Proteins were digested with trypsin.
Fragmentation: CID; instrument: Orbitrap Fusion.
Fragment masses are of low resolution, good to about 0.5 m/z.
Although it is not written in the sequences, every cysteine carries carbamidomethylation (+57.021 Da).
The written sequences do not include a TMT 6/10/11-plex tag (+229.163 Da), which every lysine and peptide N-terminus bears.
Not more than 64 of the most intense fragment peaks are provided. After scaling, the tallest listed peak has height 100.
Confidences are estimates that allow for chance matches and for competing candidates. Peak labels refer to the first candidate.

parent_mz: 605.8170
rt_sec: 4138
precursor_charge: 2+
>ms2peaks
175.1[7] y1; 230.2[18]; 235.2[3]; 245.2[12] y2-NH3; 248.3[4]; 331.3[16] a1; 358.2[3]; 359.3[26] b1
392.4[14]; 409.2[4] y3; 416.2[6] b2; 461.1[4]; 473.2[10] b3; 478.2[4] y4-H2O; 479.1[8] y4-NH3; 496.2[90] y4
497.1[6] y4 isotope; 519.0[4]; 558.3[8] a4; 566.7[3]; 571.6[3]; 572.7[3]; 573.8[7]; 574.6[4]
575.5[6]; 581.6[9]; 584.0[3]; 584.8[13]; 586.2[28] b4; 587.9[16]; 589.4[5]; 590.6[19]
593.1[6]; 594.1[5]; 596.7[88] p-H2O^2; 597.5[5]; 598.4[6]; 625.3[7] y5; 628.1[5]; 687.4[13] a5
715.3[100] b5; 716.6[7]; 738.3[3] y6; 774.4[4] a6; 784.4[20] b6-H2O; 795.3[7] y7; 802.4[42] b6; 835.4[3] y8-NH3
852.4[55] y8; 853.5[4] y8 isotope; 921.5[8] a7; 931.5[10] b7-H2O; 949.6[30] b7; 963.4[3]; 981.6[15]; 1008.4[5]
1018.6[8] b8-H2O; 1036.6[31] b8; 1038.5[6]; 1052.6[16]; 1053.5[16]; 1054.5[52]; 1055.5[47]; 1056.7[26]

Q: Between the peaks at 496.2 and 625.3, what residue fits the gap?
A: A residue mass of 129.0, that of glutamate (E), matches the observed gap of 129.1.

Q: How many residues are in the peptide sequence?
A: Peptide length = 9 residues.

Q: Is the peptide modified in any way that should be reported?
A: No modification to report.

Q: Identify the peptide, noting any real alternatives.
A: EGGLESFSR, probability 0.99

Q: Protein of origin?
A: 1,4-alpha-glucan branching enzyme (PAPYR_4113, A0ABQ8UQU5), residues 83 to 91.

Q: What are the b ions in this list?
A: b1, b2, b3, b4, b5, b6, b7 and b8.